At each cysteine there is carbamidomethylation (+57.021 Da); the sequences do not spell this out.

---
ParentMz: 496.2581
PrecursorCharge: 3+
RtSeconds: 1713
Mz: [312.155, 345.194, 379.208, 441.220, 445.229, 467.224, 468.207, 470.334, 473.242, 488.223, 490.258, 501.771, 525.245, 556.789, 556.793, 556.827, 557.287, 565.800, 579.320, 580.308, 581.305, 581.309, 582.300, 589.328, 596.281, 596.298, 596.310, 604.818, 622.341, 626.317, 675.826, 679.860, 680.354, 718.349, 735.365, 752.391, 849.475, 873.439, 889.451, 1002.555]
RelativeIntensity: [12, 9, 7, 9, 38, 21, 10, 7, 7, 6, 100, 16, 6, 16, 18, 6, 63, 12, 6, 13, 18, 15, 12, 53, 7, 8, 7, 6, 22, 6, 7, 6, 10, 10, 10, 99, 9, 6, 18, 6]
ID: QDIQIHYVSLDR, probability 99%
Precursor mass error: -3.4 ppm
Bond coverage: 8 of 11
Assignments:
490.258,y4
589.328,y5
752.391,y6
889.451,y7
445.229,y7++
501.771,y8++
565.800,y9++
622.341,y10++
679.860,y11++
556.793,y9-H2O++
557.287,y9-NH3++
467.224,b4-H2O
468.207,b4-NH3
580.308,b5-H2O
718.349,b6-NH3
379.208,internal QIH

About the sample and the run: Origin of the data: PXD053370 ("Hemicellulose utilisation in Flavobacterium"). Organism: Flavobacterium sp. F52. Experimental condition: material: whole cells; medium: minimal A medium with glucose. Digestion was done with trypsin. Instrument for these spectra: Orbitrap Fusion.